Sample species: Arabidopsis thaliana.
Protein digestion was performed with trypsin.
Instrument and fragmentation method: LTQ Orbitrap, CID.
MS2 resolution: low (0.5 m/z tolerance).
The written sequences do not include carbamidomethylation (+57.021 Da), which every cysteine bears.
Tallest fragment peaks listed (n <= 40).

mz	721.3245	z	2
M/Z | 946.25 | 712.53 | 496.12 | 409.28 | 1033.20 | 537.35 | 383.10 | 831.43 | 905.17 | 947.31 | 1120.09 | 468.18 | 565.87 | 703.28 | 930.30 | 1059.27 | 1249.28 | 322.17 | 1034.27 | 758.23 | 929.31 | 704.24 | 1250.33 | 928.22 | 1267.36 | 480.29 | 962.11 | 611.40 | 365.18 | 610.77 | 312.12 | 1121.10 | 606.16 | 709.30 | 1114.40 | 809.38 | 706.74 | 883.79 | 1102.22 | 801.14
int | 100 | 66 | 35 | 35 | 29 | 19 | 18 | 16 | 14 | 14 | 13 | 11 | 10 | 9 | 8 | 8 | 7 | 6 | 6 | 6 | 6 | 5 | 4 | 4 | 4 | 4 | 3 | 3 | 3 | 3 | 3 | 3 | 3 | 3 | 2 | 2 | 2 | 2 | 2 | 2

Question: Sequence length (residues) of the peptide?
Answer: Number of residues: 13.

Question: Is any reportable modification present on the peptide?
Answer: Yes, this peptide carries cyclisation to pyroglutamate on the N-terminus and oxidation on M8.

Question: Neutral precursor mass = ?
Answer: Mass (neutral) 1440.634 Da, computed as (m/z − 1.00728) × 2.

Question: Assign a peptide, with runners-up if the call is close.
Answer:
#1 (pyro)-QAEAIDFM(ox)GASFR - 0.99

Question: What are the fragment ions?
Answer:
b(3): 312.12
y(2): 322.17
b(4)-18: 365.18
b(4): 383.10
y(3): 409.28
a(5): 468.18
y(4): 480.29
b(5): 496.12
y(5): 537.35
y(10)^2+: 565.87
b(6): 611.40
prec-18^2+: 712.53
b(7): 758.23
y(7): 831.43
b(8): 905.17
y(8)-18: 928.22
y(8)-17: 929.31
y(8): 946.25
y(8) iso1: 947.31
b(9): 962.11
b(10): 1033.20
b(10) iso1: 1034.27
y(9): 1059.27
b(11)-18: 1102.22
b(11): 1120.09
b(11) iso1: 1121.10
b(12)-18: 1249.28
b(12): 1267.36

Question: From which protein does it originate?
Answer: Two-component response regulator-like APRR5 (APRR5, Q6LA42), residues 262 to 274; the same sequence is also encoded elsewhere (other genes: 3).